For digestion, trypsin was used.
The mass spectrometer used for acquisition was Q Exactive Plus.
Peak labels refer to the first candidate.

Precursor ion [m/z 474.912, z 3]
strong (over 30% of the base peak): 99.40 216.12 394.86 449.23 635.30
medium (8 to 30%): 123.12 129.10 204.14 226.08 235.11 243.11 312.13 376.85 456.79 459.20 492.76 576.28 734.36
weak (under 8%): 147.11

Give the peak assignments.
129.10 -> y1-H2O; 147.11 -> y1; 204.14 -> y2; 226.08 -> b2-NH3; 243.11 -> b2; 312.13 -> b3-H2O; 449.23 -> y5; 459.20 -> b4-H2O; 576.28 -> b5; 635.30 -> y7; 734.36 -> y8

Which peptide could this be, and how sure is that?
* NQSFVLVGETGSGK: high, 99%

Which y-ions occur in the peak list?
y1, y2, y5, y7 and y8.